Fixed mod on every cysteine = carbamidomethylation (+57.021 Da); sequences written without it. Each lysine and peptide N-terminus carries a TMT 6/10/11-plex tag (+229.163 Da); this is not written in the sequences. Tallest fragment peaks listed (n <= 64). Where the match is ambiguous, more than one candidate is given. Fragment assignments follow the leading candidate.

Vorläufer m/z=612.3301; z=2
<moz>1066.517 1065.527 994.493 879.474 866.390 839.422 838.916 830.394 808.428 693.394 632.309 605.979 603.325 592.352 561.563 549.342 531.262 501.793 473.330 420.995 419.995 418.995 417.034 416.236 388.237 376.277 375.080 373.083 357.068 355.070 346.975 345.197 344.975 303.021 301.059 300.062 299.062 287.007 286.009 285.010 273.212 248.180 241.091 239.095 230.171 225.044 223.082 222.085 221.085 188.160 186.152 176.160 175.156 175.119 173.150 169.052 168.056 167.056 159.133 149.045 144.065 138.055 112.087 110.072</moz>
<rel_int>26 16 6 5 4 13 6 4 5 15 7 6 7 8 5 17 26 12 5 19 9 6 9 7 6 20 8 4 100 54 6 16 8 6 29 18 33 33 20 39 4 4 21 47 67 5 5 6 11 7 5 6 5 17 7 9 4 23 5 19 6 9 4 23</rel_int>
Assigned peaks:
376.28  y1 +K
592.35  y3 +SE
693.39  y4 +T
808.43  y5 +D
345.20  b1 +D
416.24  b2 +A
531.26  b3 +D
632.31  b4 +T
388.24  a2
603.33  p-H2O^2
230.17  intact tag
Best match: DADTSEK, strong
Precursor mass error: +0.8 ppm
Share of listed intensity explained: 19%
Bond coverage: 5 of 6
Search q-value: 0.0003
Source protein: Nucleobindin-1 (NUCB1, A0A8C0PVG8)
Residues: 434-440
Protein's organism: Canis lupus
Neutral mass: 1222.646 Da
Order not fixed by the main ion series: S5-E6

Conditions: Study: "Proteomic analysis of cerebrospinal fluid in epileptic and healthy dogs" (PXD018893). The sample analysed here came from Canis lupus familiaris. Cerebrospinal fluid proteomes of healthy dogs, dogs with idiopathic epilepsy with or without antiepileptic medication, and dogs with seizures due to structural brain abnormalities were compared. Individual samples were TMT-labelled and multiplexed with a pooled internal standard. The sample: material: cerebrospinal fluid. The digesting enzyme was trypsin. Note that the instrument was Q Exactive Plus.